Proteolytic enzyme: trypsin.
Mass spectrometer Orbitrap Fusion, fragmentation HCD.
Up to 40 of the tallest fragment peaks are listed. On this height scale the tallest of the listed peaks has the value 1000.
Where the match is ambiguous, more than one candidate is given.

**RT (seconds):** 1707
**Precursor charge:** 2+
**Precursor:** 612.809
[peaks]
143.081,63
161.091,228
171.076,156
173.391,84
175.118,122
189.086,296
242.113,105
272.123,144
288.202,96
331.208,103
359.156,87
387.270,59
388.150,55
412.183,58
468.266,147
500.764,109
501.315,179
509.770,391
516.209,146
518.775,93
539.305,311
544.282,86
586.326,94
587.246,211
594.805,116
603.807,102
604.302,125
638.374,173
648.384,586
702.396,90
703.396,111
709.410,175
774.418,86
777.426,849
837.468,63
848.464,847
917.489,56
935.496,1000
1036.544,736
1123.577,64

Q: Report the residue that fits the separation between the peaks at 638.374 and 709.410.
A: With a residue mass of 71.037, alanine (A) matches the gap of 71.036.

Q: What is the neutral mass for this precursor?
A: 1223.603 Da, which is the difference m/z − 1.00728 multiplied by 2.

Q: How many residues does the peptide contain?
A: 11 residues in total.

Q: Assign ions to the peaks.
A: 175.12 -> y1 +R, 331.21 -> y3 +GV, 468.27 -> y4 +H, 539.31 -> y5 +A, 638.37 -> y6 +V, 709.41 -> y7 +A, 837.47 -> y8 +Q, 388.15 -> b3 +[Gln->pyro-Glu]-QFE, 516.21 -> b4 +Q, 587.25 -> b5 +A, 603.81 -> precursor-H2O^2, 604.30 -> precursor-NH3^2

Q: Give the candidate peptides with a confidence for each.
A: {"[Gln->pyro-Glu]-QFEQAVAHGVR": "secure, 99%"}

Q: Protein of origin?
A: NADH:ubiquinone reductase (non-electrogenic) (FEAC_06080, A0A0D8FW41), residues 159 to 169.

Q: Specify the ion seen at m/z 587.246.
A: The annotation at m/z 587.246 is b5, which stands for the first 5 residues (QFEQA), charge 1+.